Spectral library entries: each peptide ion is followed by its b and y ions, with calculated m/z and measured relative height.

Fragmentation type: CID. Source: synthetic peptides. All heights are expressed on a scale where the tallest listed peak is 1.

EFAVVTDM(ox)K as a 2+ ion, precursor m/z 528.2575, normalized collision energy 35
[609.291, 1.000] [y5]
[510.223, 0.641] [y4]
[708.360, 0.134] [y6]
[779.397, 0.108] [y7]
[447.224, 0.082] [b4]
[409.175, 0.059] [y3]
[348.155, 0.057] [b3]
[546.292, 0.038] [b5]
[277.118, 0.034] [b2]
[390.202, 0.025] [y7^2]
[294.148, 0.025] [y2]
[909.402, 0.025] [b8]
[762.367, 0.018] [b7]
[647.340, 0.014] [b6]
[463.736, 0.008] [y8^2]
[354.683, 0.005] [y6^2]
[305.149, 0.002] [y5^2]
[926.465, 0.002] [y8]

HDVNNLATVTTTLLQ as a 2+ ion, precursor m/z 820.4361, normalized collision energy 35
[964.485, 1.000] [b9]
[676.388, 0.784] [y6]
[747.402, 0.708] [b14^2]
[764.369, 0.307] [b7]
[1380.712, 0.247] [b13]
[690.859, 0.235] [b13^2]
[876.504, 0.217] [y8]
[1493.796, 0.197] [b14]
[693.331, 0.192] [b6]
[947.541, 0.181] [y9]
[865.416, 0.167] [b8]
[1065.532, 0.157] [b10]
[775.456, 0.136] [y7]
[575.340, 0.109] [y5]
[1267.628, 0.106] [b12]
[1166.580, 0.095] [b11]
[260.160, 0.072] [y2]
[474.292, 0.061] [y4]
[373.245, 0.052] [y3]
[580.247, 0.028] [b5]
[634.318, 0.026] [b12^2]
[533.270, 0.021] [b10^2]
[1060.625, 0.019] [y10]
[466.204, 0.011] [b4]
[1174.668, 0.008] [y11]
[1288.711, 0.006] [y12]
[352.162, 0.004] [b3]
[482.746, 0.003] [b9^2]
[433.212, 0.002] [b8^2]
[583.794, 0.002] [b11^2]
[253.093, 0.001] [b2]
[1387.779, 0.001] [y13]

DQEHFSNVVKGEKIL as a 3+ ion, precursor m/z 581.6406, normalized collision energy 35
[749.868, 1.000] [b13^2]
[750.414, 1.000] [y13^2]
[685.820, 0.580] [b12^2]
[685.893, 0.580] [y12^2]
[543.830, 0.487] [y10^2]
[528.741, 0.426] [b9^2]
[806.410, 0.422] [b14^2]
[687.440, 0.308] [y6]
[559.345, 0.245] [y5]
[957.406, 0.205] [b8]
[617.364, 0.197] [y11^2]
[1056.474, 0.162] [b9]
[479.207, 0.120] [b8^2]
[858.338, 0.110] [b7]
[786.508, 0.107] [y7]
[344.224, 0.075] [y6^2]
[245.186, 0.074] [y2]
[373.135, 0.064] [b3]
[373.281, 0.064] [y3]
[510.194, 0.061] [b4]
[657.263, 0.057] [b5]
[244.093, 0.056] [b2]
[443.292, 0.049] [y8^2]
[500.314, 0.044] [y9^2]
[393.758, 0.040] [y7^2]
[744.295, 0.033] [b6]
[429.672, 0.027] [b7^2]
[1086.652, 0.018] [y10]
[621.299, 0.017] [b11^2]
[885.577, 0.016] [y8]
[1233.720, 0.012] [y11]
[1184.569, 0.010] [b10]
[1370.634, 0.008] [b12]
[1370.779, 0.008] [y12]
[814.444, 0.007] [y14^2]
[999.620, 0.006] [y9]
[592.788, 0.006] [b10^2]
[280.176, 0.006] [y5^2]
[1241.591, 0.004] [b11]
[329.135, 0.002] [b5^2]
[251.665, 0.001] [y4^2]
[187.144, 0.001] [y3^2]

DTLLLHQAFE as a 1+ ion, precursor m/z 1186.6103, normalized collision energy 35
[1039.557, 1.000] [b9]
[892.489, 0.864] [b8]
[821.452, 0.695] [b7]
[693.393, 0.376] [b6]
[631.283, 0.343] [y5]
[1071.583, 0.206] [y9]
[744.367, 0.122] [y6]
[857.452, 0.088] [y7]
[556.334, 0.069] [b5]
[970.536, 0.048] [y8]
[443.250, 0.039] [b4]
[494.225, 0.028] [y4]
[366.166, 0.002] [y3]
[330.166, 0.001] [b3]

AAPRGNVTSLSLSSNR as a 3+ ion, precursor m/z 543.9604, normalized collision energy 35
[463.226, 1.000] [y4]
[527.786, 0.686] [b11^2]
[584.328, 0.622] [b12^2]
[663.342, 0.588] [y6]
[532.291, 0.536] [y10^2]
[576.310, 0.496] [y5]
[484.270, 0.468] [b10^2]
[376.194, 0.443] [y3]
[627.844, 0.394] [b13^2]
[289.162, 0.102] [y2]
[384.212, 0.101] [b8^2]
[767.416, 0.097] [b8]
[427.728, 0.084] [b9^2]
[671.360, 0.077] [b14^2]
[863.458, 0.072] [y8]
[666.368, 0.070] [b7]
[744.400, 0.070] [y14^2]
[854.448, 0.055] [b9]
[776.426, 0.055] [y7]
[728.381, 0.051] [b15^2]
[432.233, 0.050] [y8^2]
[388.717, 0.046] [y7^2]
[567.300, 0.046] [b6]
[482.757, 0.042] [y9^2]
[332.175, 0.030] [y6^2]
[617.823, 0.029] [y12^2]
[453.257, 0.029] [b5]
[967.532, 0.028] [b10]
[284.154, 0.020] [b6^2]
[333.688, 0.019] [b7^2]
[288.659, 0.018] [y5^2]
[396.235, 0.017] [b4]
[227.132, 0.016] [b5^2]
[589.312, 0.013] [y11^2]
[175.119, 0.012] [y1]
[1054.564, 0.011] [b11]
[240.134, 0.006] [b3]
[964.506, 0.005] [y9]
[232.117, 0.004] [y4^2]
[1063.574, 0.002] [y10]
[1254.680, 0.001] [b13]
[188.601, 0.001] [y3^2]
[1167.648, 0.001] [b12]
[1177.617, 0.001] [y11]

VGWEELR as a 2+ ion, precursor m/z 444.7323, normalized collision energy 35
[366.687, 1.000] [y5^2]
[546.288, 0.477] [y4]
[789.389, 0.420] [y6]
[732.367, 0.413] [y5]
[417.246, 0.243] [y3]
[343.176, 0.151] [b3]
[288.203, 0.142] [y2]
[472.219, 0.091] [b4]
[157.097, 0.075] [b2]
[601.262, 0.056] [b5]
[395.198, 0.042] [y6^2]
[175.119, 0.039] [y1]
[714.346, 0.035] [b6]
[273.648, 0.001] [y4^2]

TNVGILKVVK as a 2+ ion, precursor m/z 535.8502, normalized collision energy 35
[756.534, 1.000] [y7]
[855.603, 0.406] [y8]
[216.098, 0.377] [b2]
[428.305, 0.282] [y8^2]
[924.588, 0.266] [b9]
[586.429, 0.248] [y5]
[485.272, 0.165] [b5]
[485.326, 0.165] [y9^2]
[315.166, 0.118] [b3]
[825.519, 0.113] [b8]
[473.345, 0.104] [y4]
[699.513, 0.101] [y6]
[345.250, 0.091] [y3]
[246.181, 0.056] [y2]
[372.188, 0.050] [b4]
[598.356, 0.046] [b6]
[726.451, 0.038] [b7]
[378.771, 0.013] [y7^2]
[413.263, 0.009] [b8^2]
[462.797, 0.008] [b9^2]
[969.646, 0.008] [y9]
[350.260, 0.004] [y6^2]

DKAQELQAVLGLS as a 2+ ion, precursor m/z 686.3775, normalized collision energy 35
[633.856, 1.000] [b12^2]
[983.516, 0.316] [b9]
[1096.600, 0.268] [b10]
[577.314, 0.241] [b11^2]
[813.410, 0.179] [b7]
[389.239, 0.133] [y4]
[1153.621, 0.104] [b11]
[559.345, 0.103] [y6]
[572.267, 0.101] [b5]
[884.447, 0.068] [b8]
[548.803, 0.050] [b10^2]
[800.488, 0.049] [y8]
[488.308, 0.039] [y5]
[276.155, 0.032] [y3]
[443.225, 0.026] [b4]
[492.261, 0.024] [b9^2]
[219.134, 0.021] [y2]
[929.530, 0.020] [y9]
[1128.626, 0.016] [y11]
[628.864, 0.015] [y12^2]
[244.129, 0.009] [b2]
[1057.589, 0.007] [y10]
[315.166, 0.005] [b3]
[407.209, 0.003] [b7^2]
[343.179, 0.002] [b6^2]
[1266.705, 0.002] [b12]
[685.352, 0.001] [b6]